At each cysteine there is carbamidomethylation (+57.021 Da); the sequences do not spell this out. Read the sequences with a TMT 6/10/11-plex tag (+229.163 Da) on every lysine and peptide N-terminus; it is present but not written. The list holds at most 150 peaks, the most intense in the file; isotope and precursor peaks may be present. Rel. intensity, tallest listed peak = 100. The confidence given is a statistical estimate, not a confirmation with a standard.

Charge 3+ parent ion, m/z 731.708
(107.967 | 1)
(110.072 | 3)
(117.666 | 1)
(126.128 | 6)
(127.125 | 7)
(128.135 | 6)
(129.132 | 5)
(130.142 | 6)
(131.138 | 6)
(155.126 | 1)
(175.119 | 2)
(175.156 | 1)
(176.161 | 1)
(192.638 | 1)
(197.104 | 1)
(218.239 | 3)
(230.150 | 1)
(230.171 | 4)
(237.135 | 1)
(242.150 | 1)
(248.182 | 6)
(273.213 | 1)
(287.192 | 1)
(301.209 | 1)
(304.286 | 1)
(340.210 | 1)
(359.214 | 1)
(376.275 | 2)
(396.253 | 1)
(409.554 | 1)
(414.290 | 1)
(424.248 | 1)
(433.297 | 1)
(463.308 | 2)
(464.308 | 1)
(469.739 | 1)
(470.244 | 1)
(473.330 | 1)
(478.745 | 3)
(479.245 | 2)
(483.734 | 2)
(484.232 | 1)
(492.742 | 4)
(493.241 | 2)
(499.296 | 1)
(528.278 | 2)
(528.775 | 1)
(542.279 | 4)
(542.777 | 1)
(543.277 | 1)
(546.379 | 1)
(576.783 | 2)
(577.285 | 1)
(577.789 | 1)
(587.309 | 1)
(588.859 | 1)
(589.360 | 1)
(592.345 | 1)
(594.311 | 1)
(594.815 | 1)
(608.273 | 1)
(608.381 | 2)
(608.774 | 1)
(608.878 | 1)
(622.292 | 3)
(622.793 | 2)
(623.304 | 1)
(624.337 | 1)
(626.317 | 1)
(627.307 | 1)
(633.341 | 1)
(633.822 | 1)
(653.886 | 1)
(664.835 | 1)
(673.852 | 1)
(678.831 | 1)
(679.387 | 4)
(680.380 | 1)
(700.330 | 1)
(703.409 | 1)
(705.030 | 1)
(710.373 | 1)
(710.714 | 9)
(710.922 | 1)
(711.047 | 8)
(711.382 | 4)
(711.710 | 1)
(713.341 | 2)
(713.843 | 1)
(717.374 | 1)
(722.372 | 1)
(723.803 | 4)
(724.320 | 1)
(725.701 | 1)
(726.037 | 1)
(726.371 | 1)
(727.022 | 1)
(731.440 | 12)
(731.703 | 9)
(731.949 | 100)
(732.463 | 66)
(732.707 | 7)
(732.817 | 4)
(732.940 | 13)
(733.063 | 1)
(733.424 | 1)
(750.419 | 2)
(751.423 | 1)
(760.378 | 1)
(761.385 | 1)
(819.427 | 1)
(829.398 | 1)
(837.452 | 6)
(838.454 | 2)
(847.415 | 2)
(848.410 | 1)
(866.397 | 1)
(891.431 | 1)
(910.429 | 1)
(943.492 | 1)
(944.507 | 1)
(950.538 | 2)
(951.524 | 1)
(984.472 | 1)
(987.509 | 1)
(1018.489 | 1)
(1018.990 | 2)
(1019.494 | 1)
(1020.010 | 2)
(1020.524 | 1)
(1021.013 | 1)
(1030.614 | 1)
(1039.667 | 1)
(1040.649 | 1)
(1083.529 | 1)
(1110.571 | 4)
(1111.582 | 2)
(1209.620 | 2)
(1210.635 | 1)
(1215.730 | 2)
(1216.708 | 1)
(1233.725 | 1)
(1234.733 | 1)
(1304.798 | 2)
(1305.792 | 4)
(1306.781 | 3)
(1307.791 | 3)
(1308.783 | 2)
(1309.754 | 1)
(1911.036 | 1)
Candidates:
  EYTHSHVCISASESK - very high, 99%
Modified residues: only the fixed ones; Molecular formula: C88[13C]8H151N23[15N]2O31S; Theoretical neutral mass: 2192.0938 Da; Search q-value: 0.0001; Precursor neutral mass: 2192.102 Da; Order not shown by the fragments: Y2-H4
What each peak is:
* 110.072 = Imm-H
* 126.128 = reporter
* 127.125 = reporter
* 128.135 = reporter
* 129.132 = reporter
* 130.142 = reporter
* 131.138 = reporter
* 230.171 = cleaved tag
* 359.214 = b1
* 376.275 = y1
* 463.308 = y2
* 464.308 = y2 iso1
* 483.734 = b6-H2O++
* 484.232 = b6-H2O++ iso1
* 492.742 = b6++
* 493.241 = b6++ iso1
* 542.279 = b7++
* 542.777 = b7++ iso1
* 543.277 = b7++ iso2
* 592.345 = y3
* 622.292 = b8++
* 622.793 = b8++ iso1
* 664.835 = y10-H2O++
* 673.852 = y10++
* 678.831 = b9++
* 679.387 = y4
* 713.341 = b10-H2O++
* 713.843 = b10-H2O++ iso1
* 717.374 = y11++
* 725.701 = precursor-H2O+++
* 726.037 = precursor-H2O+++ iso1
* 726.371 = precursor-H2O+++ iso2
* 731.703 = precursor+++
* 750.419 = y5
* 751.423 = y5 iso1
* 760.378 = b4
* 761.385 = b4 iso1
* 819.427 = y6-H2O
* 829.398 = b5-H2O
* 837.452 = y6
* 838.454 = y6 iso1
* 847.415 = b5
* 950.538 = y7
* 984.472 = b6
* 1083.529 = b7
* 1110.571 = y8
* 1111.582 = y8 iso1
* 1209.620 = y9

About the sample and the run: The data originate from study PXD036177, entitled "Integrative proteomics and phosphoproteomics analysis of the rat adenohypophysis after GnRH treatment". The analysed material came from Rattus norvegicus. Sample conditions: material: adenohypophysis; multiplexed conditions: negative control and GnRH (gonadorelin) treated. Cleaved with trypsin. Precursors were fragmented using HCD; instrument: Q Exactive HF.